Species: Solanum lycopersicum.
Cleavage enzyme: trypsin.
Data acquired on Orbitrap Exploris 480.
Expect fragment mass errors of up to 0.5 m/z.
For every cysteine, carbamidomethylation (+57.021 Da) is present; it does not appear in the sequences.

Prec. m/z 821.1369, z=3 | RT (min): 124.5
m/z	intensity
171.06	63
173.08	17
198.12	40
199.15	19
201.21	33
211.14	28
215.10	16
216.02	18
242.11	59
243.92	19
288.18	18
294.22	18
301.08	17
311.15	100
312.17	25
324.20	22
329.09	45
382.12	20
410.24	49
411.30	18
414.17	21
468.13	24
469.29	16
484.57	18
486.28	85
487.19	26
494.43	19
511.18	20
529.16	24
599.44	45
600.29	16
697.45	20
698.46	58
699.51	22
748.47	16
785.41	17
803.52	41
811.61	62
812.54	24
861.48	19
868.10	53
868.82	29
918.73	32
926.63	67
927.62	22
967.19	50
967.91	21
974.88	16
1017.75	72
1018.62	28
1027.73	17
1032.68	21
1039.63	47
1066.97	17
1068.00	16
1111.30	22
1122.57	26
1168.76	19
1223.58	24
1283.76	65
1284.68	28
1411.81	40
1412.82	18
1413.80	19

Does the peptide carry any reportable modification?
Yes, this peptide has acetylation on the N-terminus.

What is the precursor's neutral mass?
2460.389 Da, i.e. (m/z − 1.00728) × 3.

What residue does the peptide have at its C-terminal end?
The residue is arginine (R).

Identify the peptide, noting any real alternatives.
(ac)-AGASVTPTPLLKDELDIVIPTIR, 99%

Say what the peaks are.
b2+ (171.06), b3+ (242.11), y4++ (243.92), y2+ (288.18), b4-H2O+ (311.15), b4+ (329.09), b5-H2O+ (410.24), b5-H2O+ 13C (411.30), y4+ (486.28), y4+ 13C (487.19), b6-H2O+ (511.18), b6+ (529.16), y5+ (599.44), y5+ 13C (600.29), y12-H2O++ (697.45), y6+ (698.46), y6+ 13C (699.51), y7+ (811.61), y7+ 13C (812.54), y15++ (868.10), y16++ (918.73), y8+ (926.63), y8+ 13C (927.62), y17++ (967.19), y18++ (1017.75), y9+ (1039.63), y19++ (1066.97), y10+ (1168.76), y11+ (1283.76), y11+ 13C (1284.68), y12+ (1411.81), y12+ 13C (1412.82)

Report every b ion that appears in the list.
b2, b3, b4 and b6.

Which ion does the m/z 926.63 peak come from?
The peak at m/z 926.63 belongs to y8+, i.e. the last 8 residues (DIVIPTIR), charge 1+.